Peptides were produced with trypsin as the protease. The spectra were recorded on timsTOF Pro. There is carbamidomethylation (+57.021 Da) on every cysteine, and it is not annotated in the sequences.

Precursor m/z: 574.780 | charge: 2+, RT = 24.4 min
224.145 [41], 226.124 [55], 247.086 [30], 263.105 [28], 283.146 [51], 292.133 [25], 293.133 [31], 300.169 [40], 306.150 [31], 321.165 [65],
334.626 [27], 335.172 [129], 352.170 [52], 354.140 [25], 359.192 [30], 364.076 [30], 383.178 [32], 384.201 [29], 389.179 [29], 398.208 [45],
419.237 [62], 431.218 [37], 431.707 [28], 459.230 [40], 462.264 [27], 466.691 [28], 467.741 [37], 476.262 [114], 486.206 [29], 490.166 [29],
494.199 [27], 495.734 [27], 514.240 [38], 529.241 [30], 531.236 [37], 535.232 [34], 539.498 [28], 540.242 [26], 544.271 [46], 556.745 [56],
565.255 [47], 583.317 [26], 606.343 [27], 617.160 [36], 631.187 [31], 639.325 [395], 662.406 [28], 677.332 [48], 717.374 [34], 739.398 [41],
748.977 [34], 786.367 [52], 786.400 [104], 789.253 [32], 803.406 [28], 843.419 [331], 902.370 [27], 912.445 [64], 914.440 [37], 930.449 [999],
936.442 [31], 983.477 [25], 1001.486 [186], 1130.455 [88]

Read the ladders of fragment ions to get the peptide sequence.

The precursor appears at m/z 574.780 with charge 2+; its neutral mass is 1147.545 Da.

Start at 19.018 (water plus a proton) and follow the y series from the C-terminus:
y ion 419.237: +400.219 = an unread stretch
y ion 476.262: +57.025 = G
y ion 639.325: +163.063 = Y
y ion 786.400: +147.075 = F
y ion 843.419: +57.019 = G
y ion 930.449: +87.030 = S
y ion 1001.486: +71.037 = A
Subtracting the last y ion from MH+: 147.07 = F

These singly charged ions give only part of the sequence: FASGFYG{400.219}.

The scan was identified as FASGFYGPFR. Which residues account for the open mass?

PFR accounts for the 400.219 gap (calc. 400.222).
Total: 1147.545 Da calculated, 1147.545 Da from the precursor.

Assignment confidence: high
Interpreted peaks:
306.150	b(3)
419.237	y(3)
459.230	y(4)-NH3
476.262	y(4)
639.325	y(5)
786.400	y(6)
843.419	y(7)
912.445	y(8)-H2O
930.449	y(8)
983.477	y(9)-H2O
1001.486	y(9)